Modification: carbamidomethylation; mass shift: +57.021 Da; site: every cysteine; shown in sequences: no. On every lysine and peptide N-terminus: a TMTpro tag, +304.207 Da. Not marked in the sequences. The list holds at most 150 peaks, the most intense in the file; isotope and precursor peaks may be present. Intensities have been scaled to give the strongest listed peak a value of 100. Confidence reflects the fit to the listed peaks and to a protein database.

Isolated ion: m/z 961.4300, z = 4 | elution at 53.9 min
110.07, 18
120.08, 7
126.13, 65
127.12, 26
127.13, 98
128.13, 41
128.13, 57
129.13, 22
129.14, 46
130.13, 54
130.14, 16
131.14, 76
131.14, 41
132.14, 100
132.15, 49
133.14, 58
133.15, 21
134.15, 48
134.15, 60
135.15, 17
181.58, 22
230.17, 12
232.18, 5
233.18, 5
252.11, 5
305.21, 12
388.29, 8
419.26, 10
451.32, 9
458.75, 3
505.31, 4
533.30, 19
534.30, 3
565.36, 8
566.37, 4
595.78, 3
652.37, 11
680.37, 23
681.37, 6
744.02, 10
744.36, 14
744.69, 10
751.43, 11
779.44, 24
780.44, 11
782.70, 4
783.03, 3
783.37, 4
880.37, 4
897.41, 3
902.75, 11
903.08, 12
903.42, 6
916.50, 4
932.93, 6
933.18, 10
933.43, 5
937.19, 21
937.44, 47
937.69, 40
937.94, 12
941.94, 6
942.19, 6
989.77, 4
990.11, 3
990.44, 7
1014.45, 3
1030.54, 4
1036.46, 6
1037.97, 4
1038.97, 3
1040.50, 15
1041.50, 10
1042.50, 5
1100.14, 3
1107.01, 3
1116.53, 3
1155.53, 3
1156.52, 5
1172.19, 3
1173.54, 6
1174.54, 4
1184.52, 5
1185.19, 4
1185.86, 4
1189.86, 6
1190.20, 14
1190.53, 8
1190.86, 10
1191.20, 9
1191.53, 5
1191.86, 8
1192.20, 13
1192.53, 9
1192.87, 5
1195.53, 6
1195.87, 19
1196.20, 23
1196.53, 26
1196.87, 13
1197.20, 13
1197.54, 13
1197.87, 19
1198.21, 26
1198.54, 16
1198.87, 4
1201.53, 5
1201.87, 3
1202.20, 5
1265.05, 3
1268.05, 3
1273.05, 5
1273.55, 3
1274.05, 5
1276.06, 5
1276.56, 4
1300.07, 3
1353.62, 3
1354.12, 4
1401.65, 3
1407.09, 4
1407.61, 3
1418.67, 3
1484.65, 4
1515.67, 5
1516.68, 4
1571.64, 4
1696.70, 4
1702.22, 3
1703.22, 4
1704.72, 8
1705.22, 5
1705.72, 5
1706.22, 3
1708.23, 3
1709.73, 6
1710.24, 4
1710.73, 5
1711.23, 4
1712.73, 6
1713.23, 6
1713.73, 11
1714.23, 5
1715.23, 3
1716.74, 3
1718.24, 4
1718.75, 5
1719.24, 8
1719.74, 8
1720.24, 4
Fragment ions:
451.32	y1
565.36	y2
751.43	y4
1040.50	y6
1155.53	y7
744.02	y16+++
419.26	b1
533.30	b2
680.37	b3
779.44	b4
916.50	b5
458.75	b5++
1030.54	b6
1696.70	b26++
1107.01	y16-NH3++
1515.67	b11-H3PO4
505.31	a2
652.37	a3
110.07	imm(H)
120.08	imm(F)
305.21	cleaved tag
126.13	reporter ion
127.12	reporter ion
127.13	reporter ion
128.13	reporter ion
128.13	reporter ion
129.13	reporter ion
129.14	reporter ion
130.13	reporter ion
130.14	reporter ion
131.14	reporter ion
131.14	reporter ion
132.14	reporter ion
132.15	reporter ion
133.14	reporter ion
133.15	reporter ion
134.15	reporter ion
134.15	reporter ion
135.15	reporter ion
534.30	b2 isotope
566.37	y2 isotope
681.37	b3 isotope
744.36	y16+++ isotope
744.69	y16+++ 2nd isotope
780.44	b4 isotope
1041.50	y6 isotope
1042.50	y6 2nd isotope
1516.68	b11-H3PO4 isotope
Match: NNFVHNGES[Phospho]DDERNEAGRYVDCEGENK 95%
PTMs: phosphorylation on S9; Elemental formula: C142[13C]14H239N44[15N]4O61PS; Calculated monoisotopic mass: 3841.6885 Da; Error: +0.6 ppm; Backbone bonds with an ion: 12 of 26; Organism: Plasmodium falciparum; Precursor neutral mass: 3841.691 Da

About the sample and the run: The sample derives from Plasmodium falciparum 3D7. Sample details: strain: 3D7; material: schizonts; treatment: compound 2 for 2 h then washout for 15 min; extract: phosphopeptides (SMOAC TiO2 and Fe-NTA), high pH reversed-phase fraction; tmt mix: PKG-GFP control, pkg T695A and pkg T695E lines (rapamycin treated), 3 biological x 2 technical replicates; fraction: 4. The protease here was trypsin. Recorded with HCD fragmentation (instrument: Orbitrap Eclipse).